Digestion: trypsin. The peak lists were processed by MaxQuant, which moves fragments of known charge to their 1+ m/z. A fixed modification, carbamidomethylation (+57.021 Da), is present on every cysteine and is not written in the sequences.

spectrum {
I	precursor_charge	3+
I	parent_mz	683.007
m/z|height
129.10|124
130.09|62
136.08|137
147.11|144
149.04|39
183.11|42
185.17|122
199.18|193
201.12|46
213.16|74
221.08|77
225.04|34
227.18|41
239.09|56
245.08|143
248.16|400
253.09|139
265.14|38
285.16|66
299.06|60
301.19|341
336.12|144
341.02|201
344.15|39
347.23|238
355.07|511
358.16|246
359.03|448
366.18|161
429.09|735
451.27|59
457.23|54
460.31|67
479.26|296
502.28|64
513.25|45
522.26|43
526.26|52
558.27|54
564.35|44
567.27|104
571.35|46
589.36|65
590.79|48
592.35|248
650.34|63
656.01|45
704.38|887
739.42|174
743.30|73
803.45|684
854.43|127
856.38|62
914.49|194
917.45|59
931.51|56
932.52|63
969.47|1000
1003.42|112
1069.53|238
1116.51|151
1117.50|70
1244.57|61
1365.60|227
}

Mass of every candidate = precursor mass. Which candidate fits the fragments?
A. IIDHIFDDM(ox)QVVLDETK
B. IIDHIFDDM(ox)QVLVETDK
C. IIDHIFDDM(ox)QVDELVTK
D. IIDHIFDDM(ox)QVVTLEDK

The answer is C. Matching the b and y ions to the spectrum gives 13 for A, 12 for B, 16 for C and 12 for D.

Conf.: firm
Peak assignments: y1-H2O 129.10; y1-NH3 130.09; y1 147.11; int VT-H2O 183.11; int LV-CO 185.17; a2 199.18; int VT 201.12; int LV 213.16; b2 227.18; int DE 245.08; y2 248.16; int DH 253.09; int VDE 344.15; y3 347.23; int DEL 358.16; int IDH 366.18; a4 451.27; int VDEL 457.23; y4 460.31; b4 479.26; a5 564.35; y5-H2O 571.35; y5 589.36; b5 592.35; y6 704.38; b6 739.42; y7 803.45; b7 854.43; y8-NH3 914.49; y8 931.51; y8 isotope 932.52; b8 969.47; b9 1116.51; b10 1244.57